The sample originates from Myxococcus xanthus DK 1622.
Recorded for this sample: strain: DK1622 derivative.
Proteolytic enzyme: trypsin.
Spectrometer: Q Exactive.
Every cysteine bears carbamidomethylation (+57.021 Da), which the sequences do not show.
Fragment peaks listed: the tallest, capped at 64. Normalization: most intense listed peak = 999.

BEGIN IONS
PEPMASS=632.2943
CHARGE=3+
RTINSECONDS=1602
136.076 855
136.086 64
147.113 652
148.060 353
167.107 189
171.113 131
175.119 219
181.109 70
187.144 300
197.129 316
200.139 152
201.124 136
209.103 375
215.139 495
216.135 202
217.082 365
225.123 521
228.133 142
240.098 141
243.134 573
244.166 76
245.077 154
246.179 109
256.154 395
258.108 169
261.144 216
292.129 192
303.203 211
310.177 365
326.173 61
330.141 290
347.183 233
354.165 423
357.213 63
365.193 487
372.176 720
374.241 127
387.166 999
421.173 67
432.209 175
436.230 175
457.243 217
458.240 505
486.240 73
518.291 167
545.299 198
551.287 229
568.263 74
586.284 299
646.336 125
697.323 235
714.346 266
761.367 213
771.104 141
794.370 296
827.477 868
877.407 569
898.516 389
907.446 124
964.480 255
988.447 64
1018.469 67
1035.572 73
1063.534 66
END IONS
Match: SKSEITDEQYQEFYK
P(correct): 99%
Other candidates: n/a
PTMs: none
Formula: C84H123N19O31
Theoretical neutral mass: 1893.8632 Da
Explained intensity: 26%
Cleavages seen: 11 of 14
Protein match: Chaperone protein HtpG (htpG, Q1CZI7)
Residues: 246-260
Protein's organism: Myxococcus xanthus
Neutral mass: 1893.861 Da
Marked peaks: immonium Y (136.076), y(1) (147.113), b(2) (216.135), y(2) (310.177), internal EQY (421.173), b(4) (432.209), y(3) (457.243), b(5) (545.299), y(4) (586.284), b(6) (646.336), y(5)-NH3 (697.323), y(5) (714.346), b(7) (761.367), y(6) (877.407), y(7)-NH3 (988.447), b(9) (1018.469)